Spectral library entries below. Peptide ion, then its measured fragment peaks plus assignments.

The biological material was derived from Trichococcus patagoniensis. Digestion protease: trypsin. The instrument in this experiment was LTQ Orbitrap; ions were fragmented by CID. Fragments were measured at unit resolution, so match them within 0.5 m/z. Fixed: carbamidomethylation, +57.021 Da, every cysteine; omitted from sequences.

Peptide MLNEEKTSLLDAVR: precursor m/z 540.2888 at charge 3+
```text
(217.3, 10)
(244.7, 11)
(268.0, 12)
(279.4, 16)
(286.8, 20)
(295.4, 24)
(297.3, 11)
(299.0, 6)
(325.5, 11)
(334.3, 6)
(358.8, 10)
(367.5, 8)
(375.3, 10)
(376.2, 5)
(382.4, 6)
(399.7, 30)
(409.1, 14)
(410.9, 16)
(412.4, 11)
(413.1, 8)
(419.1, 6)
(423.5, 15)
(425.9, 9)
(426.6, 10)
(433.8, 31)
(439.5, 10)
(454.6, 7)
(457.1, 25)
(460.2, 13) y4
(465.4, 13)
(467.2, 30) b8++
(468.2, 6)
(470.9, 7)
(476.2, 9)
(476.9, 13)
(481.2, 12)
(489.4, 9)
(490.3, 10)
(495.2, 7)
(496.2, 8)
(500.1, 7)
(503.9, 25)
(505.4, 15)
(507.0, 57)
(510.0, 8)
(511.1, 6)
(512.2, 37)
(515.1, 13)
(518.2, 21)
(522.1, 44)
(523.0, 23)
(528.2, 26)
(529.2, 9)
(530.5, 30)
(555.6, 6)
(566.4, 28) y10++
(568.4, 11)
(571.2, 13)
(573.4, 55) y5
(575.3, 20)
(580.7, 8)
(591.1, 7)
(617.8, 6)
(622.0, 21)
(623.3, 20)
(624.7, 78)
(628.3, 7)
(631.2, 7)
(637.5, 13)
(650.5, 11)
(656.0, 14)
(657.7, 36)
(659.5, 11)
(679.1, 22)
(687.4, 100)
(688.1, 78) y12++
(693.5, 15)
(713.6, 11)
(717.9, 26)
(727.3, 17)
(728.1, 7)
(734.5, 7)
(739.9, 17)
(744.4, 52) y13++
(749.7, 14)
(754.2, 14)
(756.2, 11)
(769.2, 24)
(773.0, 15)
(782.8, 6)
(865.3, 8)
(867.5, 8)
(869.6, 7)
(874.3, 7)
(899.7, 9)
(900.5, 7)
(931.9, 6)
(940.0, 10)
(1013.4, 19)
(1028.0, 11)
```
Match probability: 0.99

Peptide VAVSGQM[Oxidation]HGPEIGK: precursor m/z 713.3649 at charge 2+
```text
(204.4, 2)
(286.9, 1)
(316.9, 2) y3
(339.9, 2)
(396.2, 2) b5-H2O
(416.5, 1)
(436.1, 1)
(443.1, 2)
(483.0, 1)
(503.3, 1)
(525.2, 2)
(534.2, 1)
(535.2, 4) y10++
(536.9, 1)
(543.0, 9) y5
(546.5, 2)
(547.3, 2)
(555.3, 2)
(569.7, 4)
(578.8, 19) y11++
(579.4, 4)
(596.1, 2)
(596.8, 2)
(597.6, 1)
(600.2, 10) y6
(601.3, 2) y6 isotope
(620.0, 2)
(628.2, 17) y12++
(649.0, 2)
(656.1, 3)
(663.8, 10) y13++
(669.2, 2)
(670.8, 2)
(672.3, 9) b7-NH3
(673.4, 1) b7-NH3 isotope
(681.3, 100)
(682.3, 1)
(686.0, 1)
(688.9, 3)
(695.2, 5)
(696.0, 4)
(704.2, 16) p-H2O++
(705.4, 3)
(727.1, 1)
(737.3, 4) y7
(762.2, 2)
(763.0, 1)
(770.9, 2)
(778.5, 1)
(798.2, 3) a8
(819.1, 2)
(820.1, 4)
(826.2, 9) b8
(865.0, 2)
(883.1, 5) b9
(884.2, 7) y8
(896.3, 2)
(915.5, 1)
(931.2, 1)
(939.0, 3)
(946.6, 1)
(1005.5, 3)
(1012.2, 2) y9
(1045.4, 5)
(1051.9, 4)
(1059.0, 2)
(1069.4, 4) y10
(1070.3, 2) y10 isotope
(1092.4, 3) b11-NH3
(1109.3, 14) b11
(1110.4, 2) b11 isotope
(1138.3, 2)
(1139.0, 2)
(1156.5, 15) y11
(1158.3, 4)
(1187.8, 1)
(1191.5, 3)
(1194.0, 2)
(1204.7, 2)
(1215.1, 2)
(1222.3, 28) b12
(1223.5, 5)
(1233.3, 1)
(1279.3, 6) b13
(1297.6, 1)
(1298.8, 1)
```
Match probability: 0.99